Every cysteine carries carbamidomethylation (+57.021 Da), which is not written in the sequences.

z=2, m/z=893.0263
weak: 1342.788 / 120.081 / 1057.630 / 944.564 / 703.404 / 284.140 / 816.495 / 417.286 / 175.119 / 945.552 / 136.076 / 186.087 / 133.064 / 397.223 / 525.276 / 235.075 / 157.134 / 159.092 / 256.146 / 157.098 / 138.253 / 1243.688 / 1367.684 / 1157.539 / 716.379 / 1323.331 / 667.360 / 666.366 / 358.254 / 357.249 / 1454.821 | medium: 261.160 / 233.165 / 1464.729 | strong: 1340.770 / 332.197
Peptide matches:
  FIAIPWLQLGSTAVLR, probability 0.99
Elemental formula: C86H137N21O20
Explained intensity: 80%
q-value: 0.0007
Protein: Coronin (Tb08.28F14.610, Q57W63)
Species: Trypanosoma brucei
Neutral mass: 1784.038 Da
Order not fixed by the main ion series: F1-I2, P5-W6, L7-Q8, G10-L15
Fragment matches: y12 at 1340.770; b3 at 332.197; b2 at 261.160; a2 at 233.165; F immonium at 120.081; y10 at 1057.630; y7 at 703.404; int PW at 284.140; y8 at 816.495; y1 at 175.119; int IPW at 397.223; W immonium at 159.092; int PW-CO at 256.146

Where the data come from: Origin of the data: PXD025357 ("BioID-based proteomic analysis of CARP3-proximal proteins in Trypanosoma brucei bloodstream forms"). Species sampled: Trypanosoma brucei. Digest: trypsin. Data acquired on Q Exactive. Where isotope peaks gave a fragment's charge, it was converted to its singly charged m/z.